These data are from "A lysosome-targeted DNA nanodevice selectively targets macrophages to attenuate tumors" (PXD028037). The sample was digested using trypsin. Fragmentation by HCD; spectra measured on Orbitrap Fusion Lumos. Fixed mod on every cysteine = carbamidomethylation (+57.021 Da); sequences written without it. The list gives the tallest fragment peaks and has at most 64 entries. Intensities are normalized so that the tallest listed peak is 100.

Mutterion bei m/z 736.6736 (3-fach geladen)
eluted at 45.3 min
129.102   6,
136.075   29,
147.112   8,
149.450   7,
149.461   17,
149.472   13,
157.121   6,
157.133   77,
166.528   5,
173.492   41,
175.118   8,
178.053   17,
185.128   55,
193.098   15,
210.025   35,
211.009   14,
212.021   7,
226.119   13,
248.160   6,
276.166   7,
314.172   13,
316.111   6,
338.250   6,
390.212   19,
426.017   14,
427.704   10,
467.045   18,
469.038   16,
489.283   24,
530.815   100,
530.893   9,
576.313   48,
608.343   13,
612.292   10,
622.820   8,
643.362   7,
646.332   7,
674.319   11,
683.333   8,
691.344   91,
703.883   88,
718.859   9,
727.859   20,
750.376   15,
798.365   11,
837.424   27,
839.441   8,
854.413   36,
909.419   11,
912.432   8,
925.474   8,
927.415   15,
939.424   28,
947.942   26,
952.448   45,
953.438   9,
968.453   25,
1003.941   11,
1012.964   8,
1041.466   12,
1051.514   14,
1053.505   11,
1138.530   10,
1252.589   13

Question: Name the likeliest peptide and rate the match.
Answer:
#1 AIEPQKEEADENYN[+0.9840]SVNTR 0.99

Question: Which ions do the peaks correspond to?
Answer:
175.12: y1
276.17: y2
390.21: y3
489.28: y4
576.31: y5
691.34: y6
854.41: y7
427.70: y7 2+
968.45: y8
947.94: y16 2+
185.13: b2
314.17: b3
925.47: b8
674.32: y6-NH3
939.42: y16-NH3 2+
1003.94: y17-NH3 2+
157.13: a2
226.12: internal PQ
136.08: immonium Y

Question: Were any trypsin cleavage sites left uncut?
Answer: The missed-cleavage count is 1, with no cut after K6.